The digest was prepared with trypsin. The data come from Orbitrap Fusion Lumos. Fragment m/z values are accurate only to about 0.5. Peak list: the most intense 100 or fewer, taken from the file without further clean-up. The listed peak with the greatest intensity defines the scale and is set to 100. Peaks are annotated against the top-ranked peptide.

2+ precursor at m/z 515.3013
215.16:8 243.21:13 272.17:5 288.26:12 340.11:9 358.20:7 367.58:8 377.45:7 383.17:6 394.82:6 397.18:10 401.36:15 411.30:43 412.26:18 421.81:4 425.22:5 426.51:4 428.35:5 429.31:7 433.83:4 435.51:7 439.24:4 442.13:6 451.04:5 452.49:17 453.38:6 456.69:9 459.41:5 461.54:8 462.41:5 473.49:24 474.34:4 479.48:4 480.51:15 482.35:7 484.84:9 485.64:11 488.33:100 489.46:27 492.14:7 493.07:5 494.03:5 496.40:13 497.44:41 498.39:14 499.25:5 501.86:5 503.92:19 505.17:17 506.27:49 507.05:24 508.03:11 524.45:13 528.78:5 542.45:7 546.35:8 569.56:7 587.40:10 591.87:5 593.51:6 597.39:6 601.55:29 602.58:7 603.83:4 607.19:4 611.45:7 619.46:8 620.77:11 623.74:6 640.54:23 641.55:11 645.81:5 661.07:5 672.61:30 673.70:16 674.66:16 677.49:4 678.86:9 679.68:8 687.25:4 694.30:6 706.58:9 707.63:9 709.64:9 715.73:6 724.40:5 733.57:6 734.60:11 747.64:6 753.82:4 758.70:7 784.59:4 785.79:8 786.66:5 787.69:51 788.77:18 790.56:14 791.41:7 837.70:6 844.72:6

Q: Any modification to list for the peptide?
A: Negative.

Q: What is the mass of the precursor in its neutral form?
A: Take the m/z, subtract 1.00728, multiply what remains by 2, and you get 1028.588 Da.

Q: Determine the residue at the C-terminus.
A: R, arginine.

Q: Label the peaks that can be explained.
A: 288.26 = y2 +LR, 401.36 = y3 +L, 488.33 = y4 +S, 601.55 = y5 +L, 672.61 = y6 +A, 358.20 = b3 +EDI, 429.31 = b4 +A, 542.45 = b5 +L, 340.11 = b3-H2O, 411.30 = b4-H2O, 524.45 = b5-H2O, 611.45 = b6-H2O, 724.40 = b7-H2O, 506.27 = p-H2O++, 489.46 = y4 13C, 602.58 = y5 13C, 673.70 = y6 13C

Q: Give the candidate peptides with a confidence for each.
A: EDIALSLLR
Confidence in the match: 99%
Other candidates: none

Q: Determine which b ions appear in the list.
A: b3, b4 and b5.